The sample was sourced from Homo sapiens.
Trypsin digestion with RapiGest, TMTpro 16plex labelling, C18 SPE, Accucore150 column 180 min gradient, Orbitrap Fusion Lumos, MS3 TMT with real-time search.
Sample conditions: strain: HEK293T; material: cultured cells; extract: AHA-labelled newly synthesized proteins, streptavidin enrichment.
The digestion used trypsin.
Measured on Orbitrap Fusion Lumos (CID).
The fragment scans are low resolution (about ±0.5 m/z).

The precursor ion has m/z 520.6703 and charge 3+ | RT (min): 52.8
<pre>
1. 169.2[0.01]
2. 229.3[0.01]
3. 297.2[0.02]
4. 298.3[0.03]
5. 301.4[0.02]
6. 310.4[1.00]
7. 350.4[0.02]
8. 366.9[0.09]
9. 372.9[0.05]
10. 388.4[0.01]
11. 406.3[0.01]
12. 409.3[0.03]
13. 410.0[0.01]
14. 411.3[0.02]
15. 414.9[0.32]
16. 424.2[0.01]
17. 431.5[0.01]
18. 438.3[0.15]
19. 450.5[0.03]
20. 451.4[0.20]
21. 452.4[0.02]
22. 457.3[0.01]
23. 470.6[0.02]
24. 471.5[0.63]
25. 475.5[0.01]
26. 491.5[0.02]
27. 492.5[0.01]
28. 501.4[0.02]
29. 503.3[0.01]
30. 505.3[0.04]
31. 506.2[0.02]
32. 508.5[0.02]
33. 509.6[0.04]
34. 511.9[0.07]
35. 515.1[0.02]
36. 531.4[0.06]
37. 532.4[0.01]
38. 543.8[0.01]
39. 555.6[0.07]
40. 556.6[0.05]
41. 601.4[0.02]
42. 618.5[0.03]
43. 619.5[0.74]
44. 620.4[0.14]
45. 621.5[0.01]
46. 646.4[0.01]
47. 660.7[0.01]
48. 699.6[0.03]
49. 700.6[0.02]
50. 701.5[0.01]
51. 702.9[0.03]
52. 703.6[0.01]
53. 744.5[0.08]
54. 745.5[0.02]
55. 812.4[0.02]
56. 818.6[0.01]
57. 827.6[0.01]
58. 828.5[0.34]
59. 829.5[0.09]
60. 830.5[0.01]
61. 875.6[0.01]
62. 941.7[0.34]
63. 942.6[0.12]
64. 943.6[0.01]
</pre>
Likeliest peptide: [+304.2071]-LLPAELPAK[+304.2071] (confidence 99%)
Modified residues: a TMTpro tag on the N-terminus and a TMTpro tag on K9
Formula: C61[13C]14H128N12[15N]4O18
Mass error: -3.4 ppm
Intensity explained: 79%
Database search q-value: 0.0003
Protein match: DNA-dependent protein kinase catalytic subunit (PRKDC, P78527)
Organism: Homo sapiens
Observed mass: 1558.989 Da
Order not shown by the fragments: L1-L2, P3-A4, P7-A8
Fragment ions: 310.4 y3++, 619.5 y3, 471.5 b6++, 828.5 b5, 941.7 b6, 414.9 b5++, 451.4 y1, 620.4 y3 isotope, 942.6 b6 isotope, 366.9 y4++, 829.5 b5 isotope, 555.6 b8++, 531.4 b2, 505.3 y2-NH3, 699.6 b4, 452.4 y1 isotope, 532.4 b2 isotope